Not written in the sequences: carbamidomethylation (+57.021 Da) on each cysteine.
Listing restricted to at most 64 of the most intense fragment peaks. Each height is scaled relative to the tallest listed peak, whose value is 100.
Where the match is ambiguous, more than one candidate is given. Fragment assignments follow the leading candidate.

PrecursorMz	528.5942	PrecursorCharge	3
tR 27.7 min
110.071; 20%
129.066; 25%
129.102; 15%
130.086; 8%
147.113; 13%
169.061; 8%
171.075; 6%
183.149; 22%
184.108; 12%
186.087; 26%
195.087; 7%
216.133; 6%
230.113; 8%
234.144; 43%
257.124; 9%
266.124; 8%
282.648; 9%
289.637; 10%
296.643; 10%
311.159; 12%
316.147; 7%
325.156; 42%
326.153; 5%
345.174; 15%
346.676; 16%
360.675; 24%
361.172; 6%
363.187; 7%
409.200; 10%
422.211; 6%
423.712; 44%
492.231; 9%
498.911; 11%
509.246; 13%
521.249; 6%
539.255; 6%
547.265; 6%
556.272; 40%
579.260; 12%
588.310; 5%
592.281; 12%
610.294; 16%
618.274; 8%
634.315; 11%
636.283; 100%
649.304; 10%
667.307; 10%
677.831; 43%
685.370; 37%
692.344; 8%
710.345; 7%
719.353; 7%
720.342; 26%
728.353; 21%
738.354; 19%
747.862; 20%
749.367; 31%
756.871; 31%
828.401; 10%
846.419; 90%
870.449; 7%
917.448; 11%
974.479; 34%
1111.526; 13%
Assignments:
636.283 y6
846.419 y8
423.712 y8^2
234.144 y2
677.831 y14^2
325.156 b8-H2O^2
556.272 y11^2
974.479 y10
756.871 y16^2
749.367 y7
720.342 b9-H2O
129.066 b2
360.675 b9-H2O^2
728.353 y15^2
110.071 imm H
747.862 y16-H2O^2
738.354 b9
610.294 b7
129.102 y1-H2O
345.174 y3-H2O
1111.526 y11
147.113 y1
592.281 b7-H2O
579.260 y5
634.315 y13^2
917.448 y9
296.643 b7-H2O^2
409.200 b10-H2O^2
649.304 b8-H2O
667.307 b8
828.401 y8-H2O
492.231 y4
266.124 internal HGA
230.113 b3
618.274 y6-H2O
130.086 y1-NH3
363.187 y3
195.087 internal HG
719.353 y15-H2O^2
216.133 y2-H2O
547.265 y11-H2O^2
Possible identities:
1. AGTSGVHGAPLGSEESK | 99%
Mods: none | Theoretical neutral mass: 1582.7587 Da | Precursor mass error: +1.3 ppm | Explained intensity: 78% | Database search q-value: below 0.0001 | Species: Bacillus atrophaeus | Order not fixed by the main ion series: G5-V6

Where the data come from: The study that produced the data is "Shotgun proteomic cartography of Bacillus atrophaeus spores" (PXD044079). Sample from Bacillus atrophaeus ATCC 9372. The sample: strain: ATCC 9372; material: spores; extract: SDS-PAGE single band, trypsin digest. The digestion used trypsin. Spectrometer: Q Exactive HF.